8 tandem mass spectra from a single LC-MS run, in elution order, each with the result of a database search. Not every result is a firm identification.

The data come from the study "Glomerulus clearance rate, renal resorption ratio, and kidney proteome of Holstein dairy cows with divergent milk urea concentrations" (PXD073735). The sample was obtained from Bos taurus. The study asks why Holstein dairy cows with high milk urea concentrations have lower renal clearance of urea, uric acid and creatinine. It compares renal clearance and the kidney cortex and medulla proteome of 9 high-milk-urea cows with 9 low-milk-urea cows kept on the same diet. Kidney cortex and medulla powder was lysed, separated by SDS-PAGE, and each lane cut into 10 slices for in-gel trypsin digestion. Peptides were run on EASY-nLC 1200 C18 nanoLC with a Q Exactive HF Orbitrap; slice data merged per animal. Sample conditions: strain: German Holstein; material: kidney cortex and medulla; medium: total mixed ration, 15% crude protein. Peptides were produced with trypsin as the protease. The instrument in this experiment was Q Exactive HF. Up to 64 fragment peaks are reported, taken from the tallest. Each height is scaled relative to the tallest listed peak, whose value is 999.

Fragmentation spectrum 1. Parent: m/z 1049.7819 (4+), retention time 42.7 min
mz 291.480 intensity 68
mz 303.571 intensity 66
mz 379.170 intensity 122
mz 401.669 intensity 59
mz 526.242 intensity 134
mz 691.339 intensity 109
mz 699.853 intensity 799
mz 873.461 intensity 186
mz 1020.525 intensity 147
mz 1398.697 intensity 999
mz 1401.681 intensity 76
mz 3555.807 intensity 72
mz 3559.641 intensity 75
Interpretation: AEETVWKTAGPLDLQGEDNLC[Propionamide]RPQSAPVPSFHFNLQK picked at isotope +2, tentative
Explained peaks:
mz 291.480 intensity 68 = ?
mz 303.571 intensity 66 = ?
mz 379.170 intensity 122 = ?
mz 401.669 intensity 59 = ?
mz 526.242 intensity 134 = ?
mz 691.339 intensity 109 = b13-NH3^2+
mz 699.853 intensity 799 = b13^2+
mz 873.461 intensity 186 = ?
mz 1020.525 intensity 147 = y8
mz 1398.697 intensity 999 = b13
mz 1401.681 intensity 76 = ?
mz 3555.807 intensity 72 = ?
mz 3559.641 intensity 75 = ?

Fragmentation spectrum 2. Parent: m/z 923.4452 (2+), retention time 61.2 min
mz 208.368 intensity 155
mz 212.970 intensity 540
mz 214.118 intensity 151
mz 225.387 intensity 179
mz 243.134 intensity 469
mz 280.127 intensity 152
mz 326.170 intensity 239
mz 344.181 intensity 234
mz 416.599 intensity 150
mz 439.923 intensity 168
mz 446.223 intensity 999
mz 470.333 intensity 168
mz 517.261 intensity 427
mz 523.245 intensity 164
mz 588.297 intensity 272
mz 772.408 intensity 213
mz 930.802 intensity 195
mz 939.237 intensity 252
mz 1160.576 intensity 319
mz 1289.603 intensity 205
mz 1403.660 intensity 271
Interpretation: IETVNESWN[Deamidated]ALAAPSDK, fairly confident
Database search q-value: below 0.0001; Protein: Cytoplasmic aconitate hydratase (ACO1, Q0VCU1); Residues: 616-632
Explained peaks:
mz 208.368 intensity 155 = ?
mz 212.970 intensity 540 = ?
mz 214.118 intensity 151 = int. VN
mz 225.387 intensity 179 = ?
mz 243.134 intensity 469 = b2
mz 280.127 intensity 152 = ?
mz 326.170 intensity 239 = b3-H2O
mz 344.181 intensity 234 = b3
mz 416.599 intensity 150 = ?
mz 439.923 intensity 168 = ?
mz 446.223 intensity 999 = y4
mz 470.333 intensity 168 = ?
mz 517.261 intensity 427 = y5
mz 523.245 intensity 164 = ?
mz 588.297 intensity 272 = y6
mz 772.408 intensity 213 = ?
mz 930.802 intensity 195 = ?
mz 939.237 intensity 252 = ?
mz 1160.576 intensity 319 = ?
mz 1289.603 intensity 205 = y12
mz 1403.660 intensity 271 = ?

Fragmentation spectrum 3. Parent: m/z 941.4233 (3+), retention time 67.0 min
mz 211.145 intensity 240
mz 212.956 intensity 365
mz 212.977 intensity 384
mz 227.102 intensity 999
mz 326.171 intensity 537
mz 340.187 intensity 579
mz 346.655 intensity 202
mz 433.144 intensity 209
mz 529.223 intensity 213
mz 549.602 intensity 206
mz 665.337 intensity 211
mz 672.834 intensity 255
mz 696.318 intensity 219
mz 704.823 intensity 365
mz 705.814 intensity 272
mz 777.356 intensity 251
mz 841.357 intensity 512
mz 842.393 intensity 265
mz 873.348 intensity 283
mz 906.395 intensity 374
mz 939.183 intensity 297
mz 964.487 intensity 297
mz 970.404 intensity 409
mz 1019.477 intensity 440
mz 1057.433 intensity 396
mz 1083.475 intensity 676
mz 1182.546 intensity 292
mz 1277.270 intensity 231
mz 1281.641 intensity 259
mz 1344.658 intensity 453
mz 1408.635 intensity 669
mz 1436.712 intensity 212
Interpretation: VYM[Oxidation]DYNATTPLEPEVIEAM[Dioxidation]TEAMR, doubtful; or VYM[Oxidation]DYNATTPLEPEVIEAMTEAM[Dioxidation]R, doubtful
These differ only in where the modification sits.
Explained peaks for the first candidate:
mz 211.145 intensity 240 = ?
mz 212.956 intensity 365 = ?
mz 212.977 intensity 384 = ?
mz 227.102 intensity 999 = ?
mz 326.171 intensity 537 = int. PEV
mz 340.187 intensity 579 = int. PLE
mz 346.655 intensity 202 = ?
mz 433.144 intensity 209 = ?
mz 529.223 intensity 213 = ?
mz 549.602 intensity 206 = ?
mz 665.337 intensity 211 = ?
mz 672.834 intensity 255 = ?
mz 696.318 intensity 219 = y12-NH3^2+
mz 704.823 intensity 365 = y12^2+
mz 705.814 intensity 272 = ?
mz 777.356 intensity 251 = ?
mz 841.357 intensity 512 = y7
mz 842.393 intensity 265 = ?
mz 873.348 intensity 283 = b7
mz 906.395 intensity 374 = ?
mz 939.183 intensity 297 = ?
mz 964.487 intensity 297 = ?
mz 970.404 intensity 409 = y8
mz 1019.477 intensity 440 = ?
mz 1057.433 intensity 396 = b9-H2O
mz 1083.475 intensity 676 = y9
mz 1182.546 intensity 292 = y10
mz 1277.270 intensity 231 = ?
mz 1281.641 intensity 259 = ?
mz 1344.658 intensity 453 = ?
mz 1408.635 intensity 669 = y12
mz 1436.712 intensity 212 = ?

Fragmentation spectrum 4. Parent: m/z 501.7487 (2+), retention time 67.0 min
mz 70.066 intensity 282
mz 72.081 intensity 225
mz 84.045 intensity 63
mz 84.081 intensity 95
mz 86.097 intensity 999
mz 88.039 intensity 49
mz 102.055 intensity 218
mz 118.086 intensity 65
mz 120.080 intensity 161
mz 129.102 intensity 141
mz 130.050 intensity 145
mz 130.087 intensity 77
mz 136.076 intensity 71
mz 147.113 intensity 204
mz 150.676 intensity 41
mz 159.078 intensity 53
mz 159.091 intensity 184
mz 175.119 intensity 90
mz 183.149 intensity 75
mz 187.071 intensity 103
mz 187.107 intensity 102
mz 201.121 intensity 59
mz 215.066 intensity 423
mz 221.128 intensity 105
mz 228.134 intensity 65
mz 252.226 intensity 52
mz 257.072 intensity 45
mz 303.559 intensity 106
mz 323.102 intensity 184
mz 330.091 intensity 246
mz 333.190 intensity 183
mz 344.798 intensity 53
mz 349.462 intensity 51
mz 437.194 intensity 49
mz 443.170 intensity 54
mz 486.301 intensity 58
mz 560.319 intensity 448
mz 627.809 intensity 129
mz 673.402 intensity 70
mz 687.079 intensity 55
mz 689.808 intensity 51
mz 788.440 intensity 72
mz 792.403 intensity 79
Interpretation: [Formyl]-GEDIGGLWK, fairly confident
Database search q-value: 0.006; Protein: Flavin-containing monooxygenase 3 (FMO3, Q8HYJ9); Residues: 34-42
Explained peaks:
mz 70.066 intensity 282 = ?
mz 72.081 intensity 225 = ?
mz 84.045 intensity 63 = Imm-E-H2O
mz 84.081 intensity 95 = Imm-K-NH3
mz 86.097 intensity 999 = Imm-L/I
mz 88.039 intensity 49 = Imm-D
mz 102.055 intensity 218 = Imm-E
mz 118.086 intensity 65 = ?
mz 120.080 intensity 161 = ?
mz 129.102 intensity 141 = y1-H2O
mz 130.050 intensity 145 = ?
mz 130.087 intensity 77 = y1-NH3
mz 136.076 intensity 71 = ?
mz 147.113 intensity 204 = y1
mz 150.676 intensity 41 = ?
mz 159.078 intensity 53 = ?
mz 159.091 intensity 184 = Imm-W
mz 175.119 intensity 90 = ?
mz 183.149 intensity 75 = ?
mz 187.071 intensity 103 = a2
mz 187.107 intensity 102 = ?
mz 201.121 intensity 59 = ?
mz 215.066 intensity 423 = b2
mz 221.128 intensity 105 = ?
mz 228.134 intensity 65 = int. IGG
mz 252.226 intensity 52 = ?
mz 257.072 intensity 45 = ?
mz 303.559 intensity 106 = ?
mz 323.102 intensity 184 = ?
mz 330.091 intensity 246 = b3
mz 333.190 intensity 183 = y2
mz 344.798 intensity 53 = ?
mz 349.462 intensity 51 = ?
mz 437.194 intensity 49 = ?
mz 443.170 intensity 54 = b4
mz 486.301 intensity 58 = ?
mz 560.319 intensity 448 = y5
mz 627.809 intensity 129 = ?
mz 673.402 intensity 70 = y6
mz 687.079 intensity 55 = ?
mz 689.808 intensity 51 = ?
mz 788.440 intensity 72 = y7
mz 792.403 intensity 79 = ?

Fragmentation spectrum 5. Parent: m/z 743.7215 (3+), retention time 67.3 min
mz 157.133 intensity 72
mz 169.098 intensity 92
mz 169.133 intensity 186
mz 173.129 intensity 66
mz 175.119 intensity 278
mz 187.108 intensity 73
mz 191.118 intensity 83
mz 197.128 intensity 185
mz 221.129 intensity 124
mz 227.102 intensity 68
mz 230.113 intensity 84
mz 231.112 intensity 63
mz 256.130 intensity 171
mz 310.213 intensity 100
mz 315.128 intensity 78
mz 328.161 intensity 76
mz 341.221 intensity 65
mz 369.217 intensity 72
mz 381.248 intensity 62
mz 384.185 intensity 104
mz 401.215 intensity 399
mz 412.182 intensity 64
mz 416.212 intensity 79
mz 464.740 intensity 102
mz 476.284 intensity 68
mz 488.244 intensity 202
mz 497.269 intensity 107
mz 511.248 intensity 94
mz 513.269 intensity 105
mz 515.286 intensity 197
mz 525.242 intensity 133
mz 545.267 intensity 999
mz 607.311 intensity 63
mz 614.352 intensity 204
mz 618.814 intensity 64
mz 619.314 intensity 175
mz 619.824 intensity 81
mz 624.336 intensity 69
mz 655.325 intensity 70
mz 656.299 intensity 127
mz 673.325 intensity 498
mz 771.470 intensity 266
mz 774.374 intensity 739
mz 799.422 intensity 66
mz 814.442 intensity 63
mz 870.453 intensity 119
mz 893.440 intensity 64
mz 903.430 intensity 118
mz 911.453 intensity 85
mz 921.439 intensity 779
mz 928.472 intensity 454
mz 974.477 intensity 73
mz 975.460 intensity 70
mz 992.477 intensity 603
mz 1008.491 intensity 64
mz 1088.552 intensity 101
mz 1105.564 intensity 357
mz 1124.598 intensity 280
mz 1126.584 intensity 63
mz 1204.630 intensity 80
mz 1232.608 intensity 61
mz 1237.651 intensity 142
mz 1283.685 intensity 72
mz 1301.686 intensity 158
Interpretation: VSSLQVANEPVLAFTQGSPER, confident
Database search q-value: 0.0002; Protein: Delta-1-pyrroline-5-carboxylate dehydrogenase, mitochondrial (ALDH4A1, A7YWE4); Residues: 27-47; Termini: one end was not made by the enzyme
Explained peaks:
mz 157.133 intensity 72 = ?
mz 169.098 intensity 92 = b2-H2O
mz 169.133 intensity 186 = int. PV-CO
mz 173.129 intensity 66 = ?
mz 175.119 intensity 278 = y1
mz 187.108 intensity 73 = b2
mz 191.118 intensity 83 = ?
mz 197.128 intensity 185 = int. PV
mz 221.129 intensity 124 = ?
mz 227.102 intensity 68 = int. EP
mz 230.113 intensity 84 = int. TQ
mz 231.112 intensity 63 = ?
mz 256.130 intensity 171 = b3-H2O
mz 310.213 intensity 100 = int. PVL
mz 315.128 intensity 78 = int. ANE
mz 328.161 intensity 76 = y6-H2O^2+
mz 341.221 intensity 65 = int. LQV
mz 369.217 intensity 72 = b4-H2O
mz 381.248 intensity 62 = int. PVLA
mz 384.185 intensity 104 = y3-NH3
mz 401.215 intensity 399 = y3
mz 412.182 intensity 64 = int. ANEP
mz 416.212 intensity 79 = int. SSLQ
mz 464.740 intensity 102 = ?
mz 476.284 intensity 68 = ?
mz 488.244 intensity 202 = y4
mz 497.269 intensity 107 = b5-H2O
mz 511.248 intensity 94 = ?
mz 513.269 intensity 105 = ?
mz 515.286 intensity 197 = b5
mz 525.242 intensity 133 = ?
mz 545.267 intensity 999 = y5
mz 607.311 intensity 63 = ?
mz 614.352 intensity 204 = b6
mz 618.814 intensity 64 = ?
mz 619.314 intensity 175 = ?
mz 619.824 intensity 81 = ?
mz 624.336 intensity 69 = ?
mz 655.325 intensity 70 = ?
mz 656.299 intensity 127 = y6-NH3
mz 673.325 intensity 498 = y6
mz 771.470 intensity 266 = ?
mz 774.374 intensity 739 = y7
mz 799.422 intensity 66 = b8
mz 814.442 intensity 63 = ?
mz 870.453 intensity 119 = ?
mz 893.440 intensity 64 = ?
mz 903.430 intensity 118 = y8-H2O
mz 911.453 intensity 85 = b9-NH3
mz 921.439 intensity 779 = y8
mz 928.472 intensity 454 = b9
mz 974.477 intensity 73 = y9-H2O
mz 975.460 intensity 70 = y9-NH3
mz 992.477 intensity 603 = y9
mz 1008.491 intensity 64 = b10-NH3
mz 1088.552 intensity 101 = ?
mz 1105.564 intensity 357 = y10
mz 1124.598 intensity 280 = b11
mz 1126.584 intensity 63 = ?
mz 1204.630 intensity 80 = y11
mz 1232.608 intensity 61 = ?
mz 1237.651 intensity 142 = ?
mz 1283.685 intensity 72 = y12-H2O
mz 1301.686 intensity 158 = y12

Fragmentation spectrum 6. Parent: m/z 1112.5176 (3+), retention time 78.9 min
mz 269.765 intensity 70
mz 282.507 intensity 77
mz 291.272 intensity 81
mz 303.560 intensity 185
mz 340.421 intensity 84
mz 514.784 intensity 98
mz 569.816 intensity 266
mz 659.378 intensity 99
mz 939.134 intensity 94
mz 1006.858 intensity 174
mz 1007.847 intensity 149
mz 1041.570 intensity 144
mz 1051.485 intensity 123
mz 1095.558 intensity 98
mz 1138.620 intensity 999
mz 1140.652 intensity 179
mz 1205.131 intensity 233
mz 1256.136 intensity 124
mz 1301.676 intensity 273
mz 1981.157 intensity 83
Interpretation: YVGFDSWDKYQMGDQNVYPGPIDNSGLLR picked at isotope +1, doubtful; or YVGFDSWDKYQMGDQN[Deamidated]VYPGPIDNSGLLR, doubtful; or YVGFDSWDKYQMGDQ[Deamidated]NVYPGPIDNSGLLR, doubtful; or YVGFDSWDKYQ[Deamidated]MGDQNVYPGPIDNSGLLR, doubtful
The extra dalton could be deamidation or an isotope peak.
Explained peaks for the first candidate:
mz 269.765 intensity 70 = ?
mz 282.507 intensity 77 = ?
mz 291.272 intensity 81 = ?
mz 303.560 intensity 185 = ?
mz 340.421 intensity 84 = ?
mz 514.784 intensity 98 = ?
mz 569.816 intensity 266 = y11^2+
mz 659.378 intensity 99 = y6
mz 939.134 intensity 94 = ?
mz 1006.858 intensity 174 = ?
mz 1007.847 intensity 149 = ?
mz 1041.570 intensity 144 = y10
mz 1051.485 intensity 123 = ?
mz 1095.558 intensity 98 = ?
mz 1138.620 intensity 999 = y11
mz 1140.652 intensity 179 = ?
mz 1205.131 intensity 233 = ?
mz 1256.136 intensity 124 = ?
mz 1301.676 intensity 273 = y12
mz 1981.157 intensity 83 = ?

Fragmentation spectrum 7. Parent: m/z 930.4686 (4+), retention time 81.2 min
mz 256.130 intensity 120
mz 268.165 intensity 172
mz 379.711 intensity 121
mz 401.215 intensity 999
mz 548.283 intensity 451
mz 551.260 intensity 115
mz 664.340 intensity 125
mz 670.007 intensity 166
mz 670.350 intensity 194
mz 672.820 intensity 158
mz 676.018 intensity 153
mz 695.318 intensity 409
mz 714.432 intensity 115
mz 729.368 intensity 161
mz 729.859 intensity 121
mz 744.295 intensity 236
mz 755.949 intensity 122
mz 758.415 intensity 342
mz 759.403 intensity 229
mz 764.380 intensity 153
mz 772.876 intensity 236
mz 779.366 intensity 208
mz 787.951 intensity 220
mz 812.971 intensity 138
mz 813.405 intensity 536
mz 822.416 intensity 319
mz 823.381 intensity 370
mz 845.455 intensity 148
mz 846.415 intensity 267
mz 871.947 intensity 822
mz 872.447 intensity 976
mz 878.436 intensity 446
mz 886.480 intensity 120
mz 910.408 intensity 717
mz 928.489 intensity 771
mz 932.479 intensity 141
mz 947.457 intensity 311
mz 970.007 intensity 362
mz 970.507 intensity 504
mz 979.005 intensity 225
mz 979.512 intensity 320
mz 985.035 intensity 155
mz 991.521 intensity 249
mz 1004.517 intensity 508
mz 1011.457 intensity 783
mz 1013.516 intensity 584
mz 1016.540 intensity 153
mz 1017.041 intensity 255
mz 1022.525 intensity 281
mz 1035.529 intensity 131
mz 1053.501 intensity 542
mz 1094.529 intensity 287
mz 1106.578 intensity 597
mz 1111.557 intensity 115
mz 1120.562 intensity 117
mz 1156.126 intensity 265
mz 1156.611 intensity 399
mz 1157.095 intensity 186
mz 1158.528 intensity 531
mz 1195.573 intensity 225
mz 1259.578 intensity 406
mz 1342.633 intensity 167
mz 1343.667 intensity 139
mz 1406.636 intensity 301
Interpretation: DYNVDHPLVPHGLSVVLTSPAVFTFTSQM[Oxidation]FPER picked at isotope +2, confident
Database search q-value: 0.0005; Protein: Hydroxyacid-oxoacid transhydrogenase, mitochondrial (ADHFE1, A6QP15); Residues: 346-378
Explained peaks:
mz 256.130 intensity 120 = int. SPA
mz 268.165 intensity 172 = int. PAV
mz 379.711 intensity 121 = ?
mz 401.215 intensity 999 = y3
mz 548.283 intensity 451 = y4
mz 551.260 intensity 115 = ?
mz 664.340 intensity 125 = ?
mz 670.007 intensity 166 = ?
mz 670.350 intensity 194 = ?
mz 672.820 intensity 158 = b12^2+
mz 676.018 intensity 153 = ?
mz 695.318 intensity 409 = y5
mz 714.432 intensity 115 = ?
mz 729.368 intensity 161 = b13^2+
mz 729.859 intensity 121 = ?
mz 744.295 intensity 236 = b6
mz 755.949 intensity 122 = ?
mz 758.415 intensity 342 = ?
mz 759.403 intensity 229 = ?
mz 764.380 intensity 153 = ?
mz 772.876 intensity 236 = b14^2+
mz 779.366 intensity 208 = ?
mz 787.951 intensity 220 = ?
mz 812.971 intensity 138 = ?
mz 813.405 intensity 536 = b15-H2O^2+
mz 822.416 intensity 319 = b15^2+
mz 823.381 intensity 370 = y6
mz 845.455 intensity 148 = ?
mz 846.415 intensity 267 = y7-CH4SO
mz 871.947 intensity 822 = b16^2+
mz 872.447 intensity 976 = b16^2+ isotope
mz 878.436 intensity 446 = ?
mz 886.480 intensity 120 = ?
mz 910.408 intensity 717 = y7
mz 928.489 intensity 771 = b17^2+
mz 932.479 intensity 141 = ?
mz 947.457 intensity 311 = y8-CH4SO
mz 970.007 intensity 362 = b18-H2O^2+
mz 970.507 intensity 504 = b18-NH3^2+
mz 979.005 intensity 225 = b18^2+
mz 979.512 intensity 320 = b18^2+ isotope
mz 985.035 intensity 155 = ?
mz 991.521 intensity 249 = ?
mz 1004.517 intensity 508 = ?
mz 1011.457 intensity 783 = y8
mz 1013.516 intensity 584 = b19-H2O^2+
mz 1016.540 intensity 153 = ?
mz 1017.041 intensity 255 = ?
mz 1022.525 intensity 281 = b19^2+
mz 1035.529 intensity 131 = ?
mz 1053.501 intensity 542 = b9
mz 1094.529 intensity 287 = y9-CH4SO
mz 1106.578 intensity 597 = b21^2+
mz 1111.557 intensity 115 = ?
mz 1120.562 intensity 117 = ?
mz 1156.126 intensity 265 = b22^2+
mz 1156.611 intensity 399 = ?
mz 1157.095 intensity 186 = ?
mz 1158.528 intensity 531 = y9
mz 1195.573 intensity 225 = y10-CH4SO
mz 1259.578 intensity 406 = y10
mz 1342.633 intensity 167 = ?
mz 1343.667 intensity 139 = ?
mz 1406.636 intensity 301 = y11

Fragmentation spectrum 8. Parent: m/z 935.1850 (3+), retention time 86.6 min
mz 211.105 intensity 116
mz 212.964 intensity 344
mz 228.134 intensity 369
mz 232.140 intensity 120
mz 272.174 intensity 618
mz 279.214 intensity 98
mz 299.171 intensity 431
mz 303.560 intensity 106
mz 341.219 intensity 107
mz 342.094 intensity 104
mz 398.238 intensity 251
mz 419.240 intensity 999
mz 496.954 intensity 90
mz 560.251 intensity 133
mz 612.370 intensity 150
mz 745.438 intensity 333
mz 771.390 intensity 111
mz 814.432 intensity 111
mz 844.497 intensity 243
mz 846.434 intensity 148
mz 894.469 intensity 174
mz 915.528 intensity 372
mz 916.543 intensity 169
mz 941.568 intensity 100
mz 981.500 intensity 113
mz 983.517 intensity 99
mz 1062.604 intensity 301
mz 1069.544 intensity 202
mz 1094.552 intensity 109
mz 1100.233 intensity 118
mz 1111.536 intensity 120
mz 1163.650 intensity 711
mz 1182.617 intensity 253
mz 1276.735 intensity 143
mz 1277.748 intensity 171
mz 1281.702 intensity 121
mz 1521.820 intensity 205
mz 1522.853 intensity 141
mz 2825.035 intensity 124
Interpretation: VQAVLTSDSPALVGSTITFAVNLVFPR picked at isotope +1, confident
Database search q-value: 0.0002; Protein: Transmembrane glycoprotein NMB (GPNMB, A0AAA9T0T2); Residues: 103-129
Explained peaks:
mz 211.105 intensity 116 = b2-NH3
mz 212.964 intensity 344 = ?
mz 228.134 intensity 369 = b2
mz 232.140 intensity 120 = ?
mz 272.174 intensity 618 = y2
mz 279.214 intensity 98 = ?
mz 299.171 intensity 431 = b3
mz 303.560 intensity 106 = ?
mz 341.219 intensity 107 = int. ALVG
mz 342.094 intensity 104 = ?
mz 398.238 intensity 251 = b4
mz 419.240 intensity 999 = y3
mz 496.954 intensity 90 = ?
mz 560.251 intensity 133 = ?
mz 612.370 intensity 150 = b6
mz 745.438 intensity 333 = y6
mz 771.390 intensity 111 = ?
mz 814.432 intensity 111 = b8
mz 844.497 intensity 243 = y7
mz 846.434 intensity 148 = ?
mz 894.469 intensity 174 = ?
mz 915.528 intensity 372 = y8
mz 916.543 intensity 169 = ?
mz 941.568 intensity 100 = ?
mz 981.500 intensity 113 = b10-NH3
mz 983.517 intensity 99 = ?
mz 1062.604 intensity 301 = y9
mz 1069.544 intensity 202 = b11
mz 1094.552 intensity 109 = ?
mz 1100.233 intensity 118 = ?
mz 1111.536 intensity 120 = ?
mz 1163.650 intensity 711 = y10
mz 1182.617 intensity 253 = b12
mz 1276.735 intensity 143 = y11
mz 1277.748 intensity 171 = y11 isotope
mz 1281.702 intensity 121 = b13
mz 1521.820 intensity 205 = y14
mz 1522.853 intensity 141 = ?
mz 2825.035 intensity 124 = ?